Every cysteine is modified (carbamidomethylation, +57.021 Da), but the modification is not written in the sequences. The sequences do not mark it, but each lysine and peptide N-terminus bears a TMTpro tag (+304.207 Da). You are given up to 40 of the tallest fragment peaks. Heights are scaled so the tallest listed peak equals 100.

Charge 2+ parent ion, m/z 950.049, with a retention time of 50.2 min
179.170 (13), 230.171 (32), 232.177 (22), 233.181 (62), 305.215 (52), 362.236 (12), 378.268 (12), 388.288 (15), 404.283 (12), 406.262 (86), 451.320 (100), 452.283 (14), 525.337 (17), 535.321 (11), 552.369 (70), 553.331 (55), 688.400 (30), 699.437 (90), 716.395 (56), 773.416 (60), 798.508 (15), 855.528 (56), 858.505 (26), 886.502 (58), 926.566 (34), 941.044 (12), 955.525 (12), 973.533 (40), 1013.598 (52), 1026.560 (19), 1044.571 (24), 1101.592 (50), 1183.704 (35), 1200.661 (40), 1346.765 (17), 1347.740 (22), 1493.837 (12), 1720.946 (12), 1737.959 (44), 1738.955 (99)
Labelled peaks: y1 at 451.320, y2 at 552.369, y3 at 699.437, y4 at 798.508, y5 at 855.528, y6 at 926.566, y7 at 1013.598, y9 at 1183.704, y10 at 1346.765, y11 at 1493.837, b1 at 406.262, b2 at 553.331, b3 at 716.395, b4 at 773.416, b5 at 886.502, b6 at 973.533, b7 at 1044.571, b8 at 1101.592, b9 at 1200.661, b10 at 1347.740, b2-18 at 535.321, b6-18 at 955.525, b7-18 at 1026.560, a1 at 378.268, a2 at 525.337, a3 at 688.400, a5 at 858.505, precursor-18^2 at 941.044, cleaved tag at 305.215
Suggested sequence: TFYGLSAGVFTK 0.99
Molecular formula: C78[13C]14H141N15[15N]4O23
Explained intensity: 78%
Cleavages seen: 11 of 11
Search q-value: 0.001
Observed mass: 1898.083 Da
Peptide ends: one end was not made by the enzyme

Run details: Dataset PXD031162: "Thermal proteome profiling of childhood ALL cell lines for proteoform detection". The sample was sourced from Homo sapiens. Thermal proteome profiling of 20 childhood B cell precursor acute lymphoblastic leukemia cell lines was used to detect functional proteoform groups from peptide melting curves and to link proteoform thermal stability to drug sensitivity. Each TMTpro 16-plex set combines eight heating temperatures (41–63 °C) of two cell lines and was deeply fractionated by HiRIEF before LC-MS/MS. Experimental condition: material: cells; health: childhood B cell precursor acute lymphoblastic leukemia; extract: soluble protein after heat treatment; fraction: 56. The digestion used trypsin. Spectra from Q Exactive HF, fragmentation method HCD.